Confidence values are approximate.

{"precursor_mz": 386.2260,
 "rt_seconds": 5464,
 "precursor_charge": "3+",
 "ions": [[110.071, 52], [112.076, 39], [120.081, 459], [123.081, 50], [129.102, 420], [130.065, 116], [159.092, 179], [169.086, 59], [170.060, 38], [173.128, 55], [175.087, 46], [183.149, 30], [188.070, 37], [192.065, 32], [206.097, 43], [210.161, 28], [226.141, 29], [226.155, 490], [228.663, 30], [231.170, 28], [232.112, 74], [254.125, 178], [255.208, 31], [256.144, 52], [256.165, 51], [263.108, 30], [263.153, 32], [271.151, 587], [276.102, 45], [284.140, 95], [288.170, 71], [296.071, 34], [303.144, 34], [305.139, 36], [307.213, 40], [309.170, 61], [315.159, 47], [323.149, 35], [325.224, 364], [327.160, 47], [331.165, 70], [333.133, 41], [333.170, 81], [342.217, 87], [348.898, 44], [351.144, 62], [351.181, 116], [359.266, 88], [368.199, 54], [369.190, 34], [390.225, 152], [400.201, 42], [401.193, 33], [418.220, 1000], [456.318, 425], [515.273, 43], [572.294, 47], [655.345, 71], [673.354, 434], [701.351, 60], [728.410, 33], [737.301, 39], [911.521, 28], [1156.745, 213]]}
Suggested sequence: NRFPWPKVL
Confidence: 99%
Calculated monoisotopic mass: 1155.6553 Da
Precursor mass error: +0.8 ppm
Matched intensity: 64%
Backbone bonds with an ion: 6 of 8
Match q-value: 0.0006
Source protein: Protein 4.1 (EPB41, P11171)
Protein positions: 430-438
Order not fixed by the main ion series: N1-R2, V8-L9
Ions assigned: y(2) = 231.17, y(3) = 359.27, y(4) = 456.32, y(4)++ = 228.66, b(2) = 271.15, b(3) = 418.22, b(4) = 515.27, b(5) = 701.35, b(5)++ = 351.18, b(2)-NH3 = 254.13, b(3)-NH3 = 401.19, a(3) = 390.23, a(5) = 673.35, PK internal = 226.16, PW-CO internal = 256.14, PW internal = 284.14, PKV internal = 325.22, imm F = 120.08, imm W = 159.09

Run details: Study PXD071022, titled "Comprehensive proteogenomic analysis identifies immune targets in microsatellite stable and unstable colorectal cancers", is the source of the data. Sample from Homo sapiens. Sample conditions: material: primary tumor tissue (colon); clinical group: colorectal adenocarcinoma; extract: HLA class I peptides (W6/32 immunoprecipitation). Digestion: none; peptides measured without protease treatment. What were the spectra measured on? Orbitrap Ascend.